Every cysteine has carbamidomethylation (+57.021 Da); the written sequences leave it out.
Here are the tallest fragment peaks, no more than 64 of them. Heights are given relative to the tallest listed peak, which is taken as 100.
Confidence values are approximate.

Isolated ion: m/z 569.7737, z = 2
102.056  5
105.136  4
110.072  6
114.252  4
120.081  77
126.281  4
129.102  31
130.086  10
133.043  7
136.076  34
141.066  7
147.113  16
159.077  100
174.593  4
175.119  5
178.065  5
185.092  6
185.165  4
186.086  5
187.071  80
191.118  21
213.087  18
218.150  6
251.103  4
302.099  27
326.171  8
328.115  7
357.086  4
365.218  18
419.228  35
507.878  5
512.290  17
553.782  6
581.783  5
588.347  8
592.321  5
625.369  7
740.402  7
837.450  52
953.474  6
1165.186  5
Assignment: DADPDIFFAK
Estimated probability: 0.99
PTMs: none
Monoisotopic mass: 1137.5342 Da
Bond coverage: 8 of 9
Order not shown by the fragments: D1-A2
Peak assignments:
102.056  5 unassigned
105.136  4 unassigned
110.072  6 unassigned
114.252  4 unassigned
120.081  77 imm. F
126.281  4 unassigned
129.102  31 y1-18
130.086  10 y1-17
133.043  7 unassigned
136.076  34 unassigned
141.066  7 unassigned
147.113  16 y1
159.077  100 a2
174.593  4 unassigned
175.119  5 unassigned
178.065  5 unassigned
185.092  6 int(DP-28)
185.165  4 unassigned
186.086  5 unassigned
187.071  80 b2
191.118  21 unassigned
213.087  18 int(DP)
218.150  6 y2
251.103  4 unassigned
302.099  27 b3
326.171  8 int(PDI)
328.115  7 int(DPD)
357.086  4 unassigned
365.218  18 y3
419.228  35 y7^2
507.878  5 unassigned
512.290  17 y4
553.782  6 unassigned
581.783  5 unassigned
588.347  8 unassigned
592.321  5 unassigned
625.369  7 y5
740.402  7 y6
837.450  52 y7
953.474  6 unassigned
1165.186  5 unassigned

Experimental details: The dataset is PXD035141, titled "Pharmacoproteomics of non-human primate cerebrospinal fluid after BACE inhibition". The sample comes from Macaca mulatta. Sample details: material: cerebrospinal fluid. Protease: trypsin. Acquired on Q Exactive with HCD.